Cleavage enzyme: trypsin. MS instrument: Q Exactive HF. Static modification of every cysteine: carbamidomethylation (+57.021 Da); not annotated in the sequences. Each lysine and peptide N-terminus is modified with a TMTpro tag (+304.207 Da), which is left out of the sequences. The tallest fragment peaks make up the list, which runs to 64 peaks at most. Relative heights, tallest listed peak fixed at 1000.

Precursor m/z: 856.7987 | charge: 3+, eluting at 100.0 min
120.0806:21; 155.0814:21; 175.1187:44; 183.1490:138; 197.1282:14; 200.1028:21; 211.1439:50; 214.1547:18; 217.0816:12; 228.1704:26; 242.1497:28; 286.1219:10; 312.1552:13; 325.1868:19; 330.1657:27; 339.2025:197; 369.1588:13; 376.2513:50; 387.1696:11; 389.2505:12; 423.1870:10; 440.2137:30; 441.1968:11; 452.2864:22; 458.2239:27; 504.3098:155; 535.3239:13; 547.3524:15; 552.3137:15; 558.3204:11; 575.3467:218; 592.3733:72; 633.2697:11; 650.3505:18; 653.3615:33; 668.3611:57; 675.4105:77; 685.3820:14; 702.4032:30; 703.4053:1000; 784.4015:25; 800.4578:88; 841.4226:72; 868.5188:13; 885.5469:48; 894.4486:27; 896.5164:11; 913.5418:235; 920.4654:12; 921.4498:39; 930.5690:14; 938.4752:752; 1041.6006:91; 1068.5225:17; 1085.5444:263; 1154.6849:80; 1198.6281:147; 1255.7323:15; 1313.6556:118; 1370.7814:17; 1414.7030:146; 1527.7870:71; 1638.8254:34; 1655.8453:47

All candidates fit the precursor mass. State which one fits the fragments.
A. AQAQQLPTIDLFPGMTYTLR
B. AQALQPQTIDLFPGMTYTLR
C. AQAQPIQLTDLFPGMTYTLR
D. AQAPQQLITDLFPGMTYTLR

AQAQPIQLTDLFPGMTYTLR, choice C.

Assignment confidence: 0.99
Fragment assignments:
m/z 175.1187: y1
m/z 389.2505: y3
m/z 552.3137: y4
m/z 653.3615: y5
m/z 784.4015: y6
m/z 841.4226: y7
m/z 938.4752: y8
m/z 1085.5444: y9
m/z 1198.6281: y10
m/z 1313.6556: y11
m/z 1414.7030: y12
m/z 1527.7870: y13
m/z 1655.8453: y14
m/z 376.2513: b1
m/z 504.3098: b2
m/z 575.3467: b3
m/z 703.4053: b4
m/z 800.4578: b5
m/z 913.5418: b6
m/z 1041.6006: b7
m/z 1154.6849: b8
m/z 1255.7323: b9
m/z 920.4654: y8-H2O
m/z 921.4498: y8-NH3
m/z 1068.5225: y9-NH3
m/z 1638.8254: y14-NH3
m/z 558.3204: b3-NH3
m/z 896.5164: b6-NH3
m/z 547.3524: a3
m/z 675.4105: a4
m/z 885.5469: a6
m/z 155.0814: PG internal
m/z 183.1490: PI-CO internal
m/z 200.1028: QA internal
m/z 211.1439: PI internal
m/z 214.1547: IQ-CO internal
m/z 217.0816: TD internal
m/z 242.1497: IQ internal
m/z 286.1219: PGM internal
m/z 312.1552: LTD-H2O internal
m/z 330.1657: LTD internal
m/z 339.2025: QPI internal
m/z 387.1696: PGMT internal
m/z 452.2864: PIQL internal
m/z 458.2239: QLTD internal
m/z 668.3611: PIQLTD internal
m/z 120.0806: imm F